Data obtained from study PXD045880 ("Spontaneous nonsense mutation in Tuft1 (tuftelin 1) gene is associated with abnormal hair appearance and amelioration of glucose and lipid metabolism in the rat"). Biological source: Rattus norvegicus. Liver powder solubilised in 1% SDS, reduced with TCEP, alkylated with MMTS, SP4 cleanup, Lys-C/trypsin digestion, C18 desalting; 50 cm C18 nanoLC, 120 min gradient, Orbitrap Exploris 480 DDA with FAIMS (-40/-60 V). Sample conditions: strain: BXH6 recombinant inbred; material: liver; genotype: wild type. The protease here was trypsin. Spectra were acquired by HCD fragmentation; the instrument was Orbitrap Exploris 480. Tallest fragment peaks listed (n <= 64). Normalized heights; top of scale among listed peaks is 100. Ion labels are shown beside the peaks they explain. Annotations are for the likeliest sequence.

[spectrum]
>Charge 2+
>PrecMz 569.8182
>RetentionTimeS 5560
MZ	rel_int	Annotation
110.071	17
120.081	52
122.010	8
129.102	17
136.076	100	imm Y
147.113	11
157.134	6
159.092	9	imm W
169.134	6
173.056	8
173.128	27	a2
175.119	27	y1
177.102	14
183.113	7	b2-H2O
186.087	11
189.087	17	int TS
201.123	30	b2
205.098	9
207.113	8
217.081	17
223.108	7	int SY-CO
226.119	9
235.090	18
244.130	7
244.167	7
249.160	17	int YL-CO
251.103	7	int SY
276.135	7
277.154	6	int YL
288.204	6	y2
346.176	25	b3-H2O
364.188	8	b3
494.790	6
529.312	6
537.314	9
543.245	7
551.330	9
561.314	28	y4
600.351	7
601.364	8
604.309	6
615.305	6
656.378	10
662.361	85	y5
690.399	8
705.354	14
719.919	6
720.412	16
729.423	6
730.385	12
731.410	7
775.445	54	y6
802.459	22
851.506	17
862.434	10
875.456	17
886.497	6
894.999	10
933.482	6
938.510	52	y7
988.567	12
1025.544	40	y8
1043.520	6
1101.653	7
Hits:
#1 LSYLTSWLR, 0.99
Elemental formula: C54H83N13O14 | Backbone bonds with an ion: 7 of 8 | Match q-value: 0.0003 | Protein: Carboxypeptidase N subunit 2 (Cpn2, A6JRV3) | Location: 426-434 | Order taken from the database: S6-W7